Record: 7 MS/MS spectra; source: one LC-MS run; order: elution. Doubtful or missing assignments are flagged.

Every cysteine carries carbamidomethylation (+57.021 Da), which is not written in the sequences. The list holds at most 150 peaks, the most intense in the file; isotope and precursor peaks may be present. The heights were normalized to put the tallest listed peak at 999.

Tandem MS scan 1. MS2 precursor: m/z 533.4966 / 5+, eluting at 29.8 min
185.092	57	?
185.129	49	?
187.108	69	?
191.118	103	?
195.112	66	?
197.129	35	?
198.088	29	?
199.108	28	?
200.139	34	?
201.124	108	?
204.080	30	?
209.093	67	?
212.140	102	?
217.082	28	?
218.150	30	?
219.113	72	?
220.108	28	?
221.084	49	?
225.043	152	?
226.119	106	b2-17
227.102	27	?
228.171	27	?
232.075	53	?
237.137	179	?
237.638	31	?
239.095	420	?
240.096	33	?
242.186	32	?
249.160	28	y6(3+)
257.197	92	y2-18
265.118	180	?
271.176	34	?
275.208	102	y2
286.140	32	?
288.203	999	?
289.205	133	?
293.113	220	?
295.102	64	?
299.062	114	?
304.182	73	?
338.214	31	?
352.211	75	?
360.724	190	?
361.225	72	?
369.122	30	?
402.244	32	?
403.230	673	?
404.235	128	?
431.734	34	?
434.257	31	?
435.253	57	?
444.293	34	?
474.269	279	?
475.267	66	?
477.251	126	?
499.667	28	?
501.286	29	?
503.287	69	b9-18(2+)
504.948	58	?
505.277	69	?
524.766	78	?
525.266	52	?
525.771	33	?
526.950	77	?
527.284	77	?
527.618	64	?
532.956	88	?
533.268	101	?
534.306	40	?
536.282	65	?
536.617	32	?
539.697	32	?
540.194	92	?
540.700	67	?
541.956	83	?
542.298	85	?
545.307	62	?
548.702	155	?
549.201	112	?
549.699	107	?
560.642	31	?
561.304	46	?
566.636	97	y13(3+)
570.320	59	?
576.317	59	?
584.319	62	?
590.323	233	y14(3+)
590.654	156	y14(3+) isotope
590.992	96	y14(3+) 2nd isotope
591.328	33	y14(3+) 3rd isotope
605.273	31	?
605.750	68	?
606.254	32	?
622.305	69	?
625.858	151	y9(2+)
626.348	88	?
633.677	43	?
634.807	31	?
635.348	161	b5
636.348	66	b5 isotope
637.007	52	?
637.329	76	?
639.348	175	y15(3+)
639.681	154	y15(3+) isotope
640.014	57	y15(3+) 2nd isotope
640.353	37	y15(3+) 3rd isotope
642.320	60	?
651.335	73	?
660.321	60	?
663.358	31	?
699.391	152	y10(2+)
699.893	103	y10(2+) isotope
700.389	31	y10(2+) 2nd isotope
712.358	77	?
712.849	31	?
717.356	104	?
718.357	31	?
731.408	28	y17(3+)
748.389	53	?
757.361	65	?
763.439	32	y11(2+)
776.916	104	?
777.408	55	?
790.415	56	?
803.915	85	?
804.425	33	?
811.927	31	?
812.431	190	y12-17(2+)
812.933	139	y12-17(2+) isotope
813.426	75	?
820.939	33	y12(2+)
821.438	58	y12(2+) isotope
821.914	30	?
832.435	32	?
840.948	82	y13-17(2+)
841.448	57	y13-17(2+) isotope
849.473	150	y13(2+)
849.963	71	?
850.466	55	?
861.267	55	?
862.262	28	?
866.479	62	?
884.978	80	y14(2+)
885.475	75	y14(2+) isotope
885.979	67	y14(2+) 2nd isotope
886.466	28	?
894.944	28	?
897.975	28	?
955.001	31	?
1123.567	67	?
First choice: NKKTYIFAGDKFWRYNEVKKK (probable)
Calculated monoisotopic mass: 2662.4384 Da

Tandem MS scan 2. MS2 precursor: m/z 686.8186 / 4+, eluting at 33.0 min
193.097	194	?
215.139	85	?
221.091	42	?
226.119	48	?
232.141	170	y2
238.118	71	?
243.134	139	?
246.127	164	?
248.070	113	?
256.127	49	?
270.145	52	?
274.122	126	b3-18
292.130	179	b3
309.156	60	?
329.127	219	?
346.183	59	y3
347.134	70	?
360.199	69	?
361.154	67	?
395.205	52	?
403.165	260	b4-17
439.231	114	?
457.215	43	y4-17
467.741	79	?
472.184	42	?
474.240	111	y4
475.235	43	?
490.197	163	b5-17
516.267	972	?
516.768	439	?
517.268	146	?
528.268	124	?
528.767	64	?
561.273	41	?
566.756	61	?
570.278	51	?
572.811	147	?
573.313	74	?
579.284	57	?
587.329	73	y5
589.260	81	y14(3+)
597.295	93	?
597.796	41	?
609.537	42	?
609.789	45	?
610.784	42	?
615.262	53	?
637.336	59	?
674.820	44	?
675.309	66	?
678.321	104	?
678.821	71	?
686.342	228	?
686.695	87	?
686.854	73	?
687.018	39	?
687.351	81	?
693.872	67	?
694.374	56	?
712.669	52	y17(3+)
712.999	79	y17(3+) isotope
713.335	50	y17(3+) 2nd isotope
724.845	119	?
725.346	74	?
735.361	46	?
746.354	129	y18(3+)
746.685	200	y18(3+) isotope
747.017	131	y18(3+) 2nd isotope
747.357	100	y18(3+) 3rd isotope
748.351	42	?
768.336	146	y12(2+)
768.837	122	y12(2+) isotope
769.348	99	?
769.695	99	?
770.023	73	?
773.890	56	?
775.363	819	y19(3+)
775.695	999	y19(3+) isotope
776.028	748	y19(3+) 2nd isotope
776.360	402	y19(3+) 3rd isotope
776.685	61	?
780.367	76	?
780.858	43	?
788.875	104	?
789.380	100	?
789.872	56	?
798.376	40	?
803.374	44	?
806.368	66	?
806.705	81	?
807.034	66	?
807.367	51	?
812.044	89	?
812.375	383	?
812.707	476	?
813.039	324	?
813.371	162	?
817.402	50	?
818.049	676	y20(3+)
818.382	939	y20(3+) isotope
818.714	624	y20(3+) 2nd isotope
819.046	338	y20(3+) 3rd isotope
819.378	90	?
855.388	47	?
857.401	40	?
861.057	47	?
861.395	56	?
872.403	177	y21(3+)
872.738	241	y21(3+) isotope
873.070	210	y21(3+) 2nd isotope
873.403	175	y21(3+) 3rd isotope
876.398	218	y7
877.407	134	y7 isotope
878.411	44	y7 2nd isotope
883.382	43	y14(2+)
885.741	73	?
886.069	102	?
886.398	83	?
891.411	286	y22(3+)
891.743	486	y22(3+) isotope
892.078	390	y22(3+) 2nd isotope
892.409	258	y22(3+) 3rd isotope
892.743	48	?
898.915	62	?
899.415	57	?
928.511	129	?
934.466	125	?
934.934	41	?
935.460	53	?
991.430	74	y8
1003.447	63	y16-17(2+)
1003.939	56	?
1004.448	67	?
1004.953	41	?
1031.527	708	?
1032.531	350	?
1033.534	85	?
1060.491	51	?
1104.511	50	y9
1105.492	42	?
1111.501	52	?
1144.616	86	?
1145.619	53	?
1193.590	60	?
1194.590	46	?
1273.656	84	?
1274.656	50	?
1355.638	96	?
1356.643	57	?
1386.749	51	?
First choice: AGYQSTLTRTECRDIDECLQNGR selected as M+1 (probable)
Calculated monoisotopic mass: 2742.2450 Da

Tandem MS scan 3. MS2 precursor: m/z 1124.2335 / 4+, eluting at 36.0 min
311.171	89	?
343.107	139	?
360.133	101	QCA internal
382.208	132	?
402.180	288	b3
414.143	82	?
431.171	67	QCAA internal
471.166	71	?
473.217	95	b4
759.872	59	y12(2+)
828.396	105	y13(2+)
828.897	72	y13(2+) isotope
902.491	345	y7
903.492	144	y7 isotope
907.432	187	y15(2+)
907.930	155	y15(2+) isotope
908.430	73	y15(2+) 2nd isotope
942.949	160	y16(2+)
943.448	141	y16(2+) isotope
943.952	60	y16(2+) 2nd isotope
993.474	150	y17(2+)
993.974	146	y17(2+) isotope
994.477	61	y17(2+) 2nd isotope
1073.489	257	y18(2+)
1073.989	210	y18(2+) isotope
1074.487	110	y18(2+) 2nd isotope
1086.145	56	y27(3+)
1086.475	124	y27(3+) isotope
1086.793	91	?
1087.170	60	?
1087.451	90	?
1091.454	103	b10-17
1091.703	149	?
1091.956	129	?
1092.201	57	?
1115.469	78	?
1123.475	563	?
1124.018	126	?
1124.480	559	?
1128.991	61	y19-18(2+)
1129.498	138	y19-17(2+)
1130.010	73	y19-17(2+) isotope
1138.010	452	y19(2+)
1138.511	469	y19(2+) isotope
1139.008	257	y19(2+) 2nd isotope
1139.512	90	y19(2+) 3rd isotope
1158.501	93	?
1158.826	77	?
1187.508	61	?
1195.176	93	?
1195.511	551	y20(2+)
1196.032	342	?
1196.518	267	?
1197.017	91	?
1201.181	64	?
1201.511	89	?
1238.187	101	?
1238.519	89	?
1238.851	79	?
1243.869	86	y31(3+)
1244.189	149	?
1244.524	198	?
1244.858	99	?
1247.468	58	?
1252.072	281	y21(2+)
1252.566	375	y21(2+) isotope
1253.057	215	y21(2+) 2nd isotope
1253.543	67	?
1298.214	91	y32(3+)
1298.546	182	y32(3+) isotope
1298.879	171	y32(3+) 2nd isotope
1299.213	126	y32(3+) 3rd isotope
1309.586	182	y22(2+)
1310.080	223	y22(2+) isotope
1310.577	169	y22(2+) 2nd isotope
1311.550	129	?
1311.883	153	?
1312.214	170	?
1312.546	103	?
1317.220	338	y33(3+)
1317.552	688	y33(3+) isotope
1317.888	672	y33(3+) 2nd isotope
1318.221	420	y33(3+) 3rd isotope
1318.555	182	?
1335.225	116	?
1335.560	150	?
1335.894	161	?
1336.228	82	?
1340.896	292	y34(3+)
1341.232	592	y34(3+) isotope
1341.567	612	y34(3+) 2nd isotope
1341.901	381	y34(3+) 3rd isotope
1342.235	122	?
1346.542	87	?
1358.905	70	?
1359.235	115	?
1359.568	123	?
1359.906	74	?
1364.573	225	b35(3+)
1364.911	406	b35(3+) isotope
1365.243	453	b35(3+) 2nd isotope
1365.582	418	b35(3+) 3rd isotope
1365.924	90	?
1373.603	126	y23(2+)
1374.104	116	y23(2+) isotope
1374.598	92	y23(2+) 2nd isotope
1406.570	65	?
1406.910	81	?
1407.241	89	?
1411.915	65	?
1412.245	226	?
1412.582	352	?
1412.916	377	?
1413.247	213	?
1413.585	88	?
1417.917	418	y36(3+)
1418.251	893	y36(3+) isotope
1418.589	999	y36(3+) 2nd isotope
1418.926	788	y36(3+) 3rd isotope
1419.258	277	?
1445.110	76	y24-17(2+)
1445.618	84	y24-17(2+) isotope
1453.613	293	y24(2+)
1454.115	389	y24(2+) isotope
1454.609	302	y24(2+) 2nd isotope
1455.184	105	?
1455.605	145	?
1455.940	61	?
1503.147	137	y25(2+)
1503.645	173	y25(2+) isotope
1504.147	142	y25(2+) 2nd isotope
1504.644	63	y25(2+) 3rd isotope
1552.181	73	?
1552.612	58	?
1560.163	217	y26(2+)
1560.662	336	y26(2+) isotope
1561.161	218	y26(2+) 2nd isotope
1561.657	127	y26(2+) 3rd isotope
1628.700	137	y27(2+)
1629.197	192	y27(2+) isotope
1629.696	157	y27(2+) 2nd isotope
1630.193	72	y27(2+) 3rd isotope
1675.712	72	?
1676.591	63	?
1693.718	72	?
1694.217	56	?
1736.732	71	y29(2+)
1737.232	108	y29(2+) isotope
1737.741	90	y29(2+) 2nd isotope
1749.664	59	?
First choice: IQCAAGYEQSEHNVCQDIDECTAGTHNCRADQVCINLR selected as M+1 (likely) or IQCAAGYEQ(+0.98)SEHNVCQDIDECTAGTHNCRADQVCINLR (unlikely)

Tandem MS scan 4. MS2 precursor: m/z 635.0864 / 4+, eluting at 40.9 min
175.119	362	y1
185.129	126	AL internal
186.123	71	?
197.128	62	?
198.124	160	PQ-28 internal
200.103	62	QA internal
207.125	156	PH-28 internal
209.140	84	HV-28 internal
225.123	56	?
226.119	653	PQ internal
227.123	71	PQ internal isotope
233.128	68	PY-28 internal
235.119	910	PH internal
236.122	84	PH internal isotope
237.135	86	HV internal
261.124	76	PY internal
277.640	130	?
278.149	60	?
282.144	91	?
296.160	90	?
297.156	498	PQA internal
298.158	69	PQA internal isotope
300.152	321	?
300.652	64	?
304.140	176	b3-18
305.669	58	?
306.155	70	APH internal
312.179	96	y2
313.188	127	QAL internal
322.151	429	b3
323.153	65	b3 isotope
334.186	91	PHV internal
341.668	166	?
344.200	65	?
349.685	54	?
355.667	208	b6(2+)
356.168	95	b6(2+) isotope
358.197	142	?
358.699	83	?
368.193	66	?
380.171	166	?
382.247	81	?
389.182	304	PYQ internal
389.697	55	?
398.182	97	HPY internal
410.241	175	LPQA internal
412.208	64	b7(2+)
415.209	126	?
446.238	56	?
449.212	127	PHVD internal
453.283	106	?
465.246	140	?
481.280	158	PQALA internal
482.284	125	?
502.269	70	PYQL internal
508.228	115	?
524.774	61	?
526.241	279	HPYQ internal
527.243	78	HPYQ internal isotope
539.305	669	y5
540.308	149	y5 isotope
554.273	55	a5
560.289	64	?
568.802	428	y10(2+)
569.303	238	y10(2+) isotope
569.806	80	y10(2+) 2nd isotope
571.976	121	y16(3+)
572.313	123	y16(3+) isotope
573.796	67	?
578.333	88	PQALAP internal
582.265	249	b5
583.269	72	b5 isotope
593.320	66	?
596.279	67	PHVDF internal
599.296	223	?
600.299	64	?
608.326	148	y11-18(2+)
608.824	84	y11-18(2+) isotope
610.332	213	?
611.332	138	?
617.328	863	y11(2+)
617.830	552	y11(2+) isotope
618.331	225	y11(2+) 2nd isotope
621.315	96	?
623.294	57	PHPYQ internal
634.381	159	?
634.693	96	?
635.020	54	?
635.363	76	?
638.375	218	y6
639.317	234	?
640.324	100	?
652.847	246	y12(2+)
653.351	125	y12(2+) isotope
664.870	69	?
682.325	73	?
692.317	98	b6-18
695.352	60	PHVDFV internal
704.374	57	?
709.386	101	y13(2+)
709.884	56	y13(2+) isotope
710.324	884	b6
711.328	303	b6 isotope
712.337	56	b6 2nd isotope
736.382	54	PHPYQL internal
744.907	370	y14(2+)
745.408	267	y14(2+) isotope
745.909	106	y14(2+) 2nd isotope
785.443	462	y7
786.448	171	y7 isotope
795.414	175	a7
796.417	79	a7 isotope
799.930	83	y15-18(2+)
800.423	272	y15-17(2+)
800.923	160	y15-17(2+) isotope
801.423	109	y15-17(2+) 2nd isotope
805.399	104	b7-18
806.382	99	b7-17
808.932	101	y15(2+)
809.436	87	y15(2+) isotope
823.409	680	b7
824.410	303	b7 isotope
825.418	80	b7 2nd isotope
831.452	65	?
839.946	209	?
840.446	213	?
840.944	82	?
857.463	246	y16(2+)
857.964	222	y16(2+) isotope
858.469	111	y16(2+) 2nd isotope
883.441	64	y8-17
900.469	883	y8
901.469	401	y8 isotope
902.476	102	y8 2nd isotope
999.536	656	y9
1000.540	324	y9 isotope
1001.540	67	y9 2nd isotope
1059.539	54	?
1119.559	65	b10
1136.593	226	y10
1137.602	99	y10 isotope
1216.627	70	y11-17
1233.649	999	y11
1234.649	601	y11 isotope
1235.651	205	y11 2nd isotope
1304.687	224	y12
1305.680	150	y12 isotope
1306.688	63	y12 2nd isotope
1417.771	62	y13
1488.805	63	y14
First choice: SPHPYQLPQALAPHVDFVGGLHR selected as M+1 (probable)
Calculated monoisotopic mass: 2535.3135 Da

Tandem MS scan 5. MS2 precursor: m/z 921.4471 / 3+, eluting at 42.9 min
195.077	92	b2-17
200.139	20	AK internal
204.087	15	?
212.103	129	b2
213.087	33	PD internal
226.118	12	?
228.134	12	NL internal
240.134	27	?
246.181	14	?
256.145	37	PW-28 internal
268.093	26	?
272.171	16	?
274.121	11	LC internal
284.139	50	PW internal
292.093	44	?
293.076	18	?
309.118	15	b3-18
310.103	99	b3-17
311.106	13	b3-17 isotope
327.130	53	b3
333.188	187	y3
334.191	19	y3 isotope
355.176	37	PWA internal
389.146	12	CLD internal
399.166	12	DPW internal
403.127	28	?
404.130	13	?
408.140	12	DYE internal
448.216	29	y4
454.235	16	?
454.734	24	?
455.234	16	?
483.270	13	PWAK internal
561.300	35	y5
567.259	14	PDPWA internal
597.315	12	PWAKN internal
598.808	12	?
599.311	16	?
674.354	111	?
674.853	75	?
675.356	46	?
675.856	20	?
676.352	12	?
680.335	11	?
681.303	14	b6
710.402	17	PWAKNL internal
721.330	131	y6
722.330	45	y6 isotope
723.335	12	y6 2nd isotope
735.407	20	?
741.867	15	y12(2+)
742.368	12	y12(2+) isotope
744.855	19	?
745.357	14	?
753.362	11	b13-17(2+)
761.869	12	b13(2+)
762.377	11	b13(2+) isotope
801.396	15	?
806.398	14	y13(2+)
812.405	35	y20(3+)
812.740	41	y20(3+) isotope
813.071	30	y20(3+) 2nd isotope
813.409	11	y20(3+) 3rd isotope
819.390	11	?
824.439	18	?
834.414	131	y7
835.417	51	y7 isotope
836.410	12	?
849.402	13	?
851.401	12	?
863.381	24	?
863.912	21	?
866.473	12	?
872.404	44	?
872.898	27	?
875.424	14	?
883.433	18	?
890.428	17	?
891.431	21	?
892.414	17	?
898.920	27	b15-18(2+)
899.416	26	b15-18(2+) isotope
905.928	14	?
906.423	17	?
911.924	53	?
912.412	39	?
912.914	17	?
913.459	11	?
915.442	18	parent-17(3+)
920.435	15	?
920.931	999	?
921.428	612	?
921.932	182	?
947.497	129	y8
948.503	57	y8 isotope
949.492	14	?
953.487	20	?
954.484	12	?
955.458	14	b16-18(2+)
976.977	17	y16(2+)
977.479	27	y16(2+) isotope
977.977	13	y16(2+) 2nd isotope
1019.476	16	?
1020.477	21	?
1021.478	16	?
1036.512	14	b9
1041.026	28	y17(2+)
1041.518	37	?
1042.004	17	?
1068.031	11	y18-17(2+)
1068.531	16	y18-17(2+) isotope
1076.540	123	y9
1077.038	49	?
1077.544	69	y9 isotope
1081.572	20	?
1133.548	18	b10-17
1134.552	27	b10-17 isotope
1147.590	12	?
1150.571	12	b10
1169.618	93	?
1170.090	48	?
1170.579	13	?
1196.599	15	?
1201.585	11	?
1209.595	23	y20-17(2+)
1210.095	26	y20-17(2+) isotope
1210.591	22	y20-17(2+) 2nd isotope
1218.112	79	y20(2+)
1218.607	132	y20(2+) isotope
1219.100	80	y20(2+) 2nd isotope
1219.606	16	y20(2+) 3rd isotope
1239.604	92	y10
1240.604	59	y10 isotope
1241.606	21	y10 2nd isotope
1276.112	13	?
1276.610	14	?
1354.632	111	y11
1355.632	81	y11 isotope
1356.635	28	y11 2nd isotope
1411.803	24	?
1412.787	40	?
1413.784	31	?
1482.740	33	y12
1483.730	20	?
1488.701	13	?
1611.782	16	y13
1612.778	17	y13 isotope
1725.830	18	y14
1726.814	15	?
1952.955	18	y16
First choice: NPDPWAKNLNEKDYELLCLDGTR selected as M+1 (probable)
Calculated monoisotopic mass: 2760.3177 Da

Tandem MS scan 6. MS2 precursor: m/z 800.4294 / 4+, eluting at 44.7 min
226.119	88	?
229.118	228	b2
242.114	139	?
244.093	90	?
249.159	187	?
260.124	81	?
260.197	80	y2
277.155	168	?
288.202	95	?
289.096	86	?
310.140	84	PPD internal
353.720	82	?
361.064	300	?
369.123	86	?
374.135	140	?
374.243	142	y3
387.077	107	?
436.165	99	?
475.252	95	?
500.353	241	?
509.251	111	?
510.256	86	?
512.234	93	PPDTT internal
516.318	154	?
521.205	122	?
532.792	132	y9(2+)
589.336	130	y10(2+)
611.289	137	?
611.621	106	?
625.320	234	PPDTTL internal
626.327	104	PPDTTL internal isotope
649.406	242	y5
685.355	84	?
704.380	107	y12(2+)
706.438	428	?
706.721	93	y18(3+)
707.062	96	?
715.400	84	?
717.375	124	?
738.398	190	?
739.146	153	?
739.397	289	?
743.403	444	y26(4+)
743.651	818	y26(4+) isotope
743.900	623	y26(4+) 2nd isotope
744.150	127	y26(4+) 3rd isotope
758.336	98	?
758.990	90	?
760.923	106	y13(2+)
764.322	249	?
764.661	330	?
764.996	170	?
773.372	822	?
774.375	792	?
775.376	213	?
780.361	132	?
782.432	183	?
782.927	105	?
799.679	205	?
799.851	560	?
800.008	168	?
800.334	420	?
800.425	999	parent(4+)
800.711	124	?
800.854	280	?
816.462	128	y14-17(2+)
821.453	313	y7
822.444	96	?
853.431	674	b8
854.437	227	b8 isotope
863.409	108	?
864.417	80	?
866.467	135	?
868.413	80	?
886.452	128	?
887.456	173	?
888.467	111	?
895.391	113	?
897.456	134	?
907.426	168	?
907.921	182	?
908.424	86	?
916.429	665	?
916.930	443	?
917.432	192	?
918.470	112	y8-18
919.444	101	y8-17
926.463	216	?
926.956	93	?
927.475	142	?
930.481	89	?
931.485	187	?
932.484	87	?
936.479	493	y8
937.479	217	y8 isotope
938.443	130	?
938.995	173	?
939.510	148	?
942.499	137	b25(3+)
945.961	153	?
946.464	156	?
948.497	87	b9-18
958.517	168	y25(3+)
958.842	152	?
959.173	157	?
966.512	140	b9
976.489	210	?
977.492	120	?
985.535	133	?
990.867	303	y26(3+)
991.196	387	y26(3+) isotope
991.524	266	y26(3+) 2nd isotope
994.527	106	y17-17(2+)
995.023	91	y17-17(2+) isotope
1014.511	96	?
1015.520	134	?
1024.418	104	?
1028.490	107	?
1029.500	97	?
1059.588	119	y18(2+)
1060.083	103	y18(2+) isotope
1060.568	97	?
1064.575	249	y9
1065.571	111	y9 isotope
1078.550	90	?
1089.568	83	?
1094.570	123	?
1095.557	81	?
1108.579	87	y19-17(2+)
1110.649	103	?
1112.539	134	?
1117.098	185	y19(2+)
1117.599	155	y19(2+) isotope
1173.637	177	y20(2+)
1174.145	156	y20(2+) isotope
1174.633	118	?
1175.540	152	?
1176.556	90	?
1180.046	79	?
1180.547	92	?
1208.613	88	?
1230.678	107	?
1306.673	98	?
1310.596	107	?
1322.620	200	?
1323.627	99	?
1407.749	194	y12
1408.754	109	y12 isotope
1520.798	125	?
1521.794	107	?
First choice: DLPPDTTLLDLQNNKITEIKDGDFKNLK (confident)
Calculated monoisotopic mass: 3197.6820 Da

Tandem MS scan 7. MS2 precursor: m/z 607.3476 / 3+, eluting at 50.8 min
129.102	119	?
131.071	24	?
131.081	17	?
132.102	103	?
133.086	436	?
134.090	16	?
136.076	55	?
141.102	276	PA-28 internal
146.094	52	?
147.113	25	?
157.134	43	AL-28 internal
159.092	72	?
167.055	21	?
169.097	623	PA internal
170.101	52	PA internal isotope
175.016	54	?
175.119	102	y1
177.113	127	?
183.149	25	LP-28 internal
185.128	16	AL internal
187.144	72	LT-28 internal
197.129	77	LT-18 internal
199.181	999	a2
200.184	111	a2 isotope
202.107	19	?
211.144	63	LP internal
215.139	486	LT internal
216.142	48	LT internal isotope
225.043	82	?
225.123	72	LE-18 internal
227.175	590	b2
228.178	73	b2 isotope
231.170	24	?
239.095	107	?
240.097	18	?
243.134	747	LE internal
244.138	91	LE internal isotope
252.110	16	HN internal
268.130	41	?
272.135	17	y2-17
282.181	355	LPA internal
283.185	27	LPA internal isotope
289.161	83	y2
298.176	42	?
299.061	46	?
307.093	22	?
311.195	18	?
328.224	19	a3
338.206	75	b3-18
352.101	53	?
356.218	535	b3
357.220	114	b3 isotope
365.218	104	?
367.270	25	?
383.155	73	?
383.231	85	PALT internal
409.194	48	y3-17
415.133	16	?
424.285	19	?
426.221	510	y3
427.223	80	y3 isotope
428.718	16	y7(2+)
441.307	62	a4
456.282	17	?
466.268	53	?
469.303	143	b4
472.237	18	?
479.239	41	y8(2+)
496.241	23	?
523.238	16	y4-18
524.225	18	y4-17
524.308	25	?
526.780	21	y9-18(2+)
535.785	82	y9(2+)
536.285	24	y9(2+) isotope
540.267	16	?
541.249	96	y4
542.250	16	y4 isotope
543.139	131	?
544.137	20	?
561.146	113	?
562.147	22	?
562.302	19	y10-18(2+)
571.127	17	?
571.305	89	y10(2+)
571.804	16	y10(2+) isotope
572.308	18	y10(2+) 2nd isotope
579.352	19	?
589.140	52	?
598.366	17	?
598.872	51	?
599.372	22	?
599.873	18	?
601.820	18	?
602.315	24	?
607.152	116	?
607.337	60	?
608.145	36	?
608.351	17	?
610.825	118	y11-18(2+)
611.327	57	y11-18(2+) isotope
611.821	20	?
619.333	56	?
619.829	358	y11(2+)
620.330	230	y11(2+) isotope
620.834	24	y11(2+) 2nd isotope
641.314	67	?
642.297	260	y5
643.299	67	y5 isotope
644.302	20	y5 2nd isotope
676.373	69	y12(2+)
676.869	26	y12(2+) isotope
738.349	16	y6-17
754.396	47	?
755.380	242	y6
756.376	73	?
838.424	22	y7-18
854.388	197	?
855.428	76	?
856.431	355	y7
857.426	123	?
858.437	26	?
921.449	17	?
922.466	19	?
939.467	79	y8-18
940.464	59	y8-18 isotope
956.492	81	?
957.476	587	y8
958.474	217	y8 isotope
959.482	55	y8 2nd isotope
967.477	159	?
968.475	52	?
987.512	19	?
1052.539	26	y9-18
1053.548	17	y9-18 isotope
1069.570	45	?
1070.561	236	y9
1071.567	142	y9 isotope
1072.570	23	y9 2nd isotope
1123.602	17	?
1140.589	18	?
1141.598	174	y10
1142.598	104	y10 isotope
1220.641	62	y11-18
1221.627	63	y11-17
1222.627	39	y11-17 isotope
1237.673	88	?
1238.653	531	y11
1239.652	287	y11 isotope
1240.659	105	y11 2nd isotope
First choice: ILELLPALTTLTN(+0.98)HNR (confident)
Calculated monoisotopic mass: 1819.0203 Da

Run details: Sample species: Homo sapiens. The study tests a serum- and albumin-free culture approach for adipose-derived stem cells (ASCs) and uses it to assess how hypoxia changes the ASC proteome. ASCs from three donors were preconditioned for 24 h at 20 % or 1 % oxygen. Conditioned medium was split into a secretome (>30 kDa) and a peptidome (3–30 kDa) fraction, cell lysates gave the proteome, and each was measured in four biological replicates by label-free LC-MS/MS. Sample conditions: strain: primary adipose-derived stem cells; medium: StemPro E8 serum- and albumin-free medium; time: 24 h preconditioning; method: nanoUPLC C18 reversed phase, Q Exactive Plus, positive mode, label-free. Peptides were produced with trypsin as the protease. Precursors were fragmented using HCD.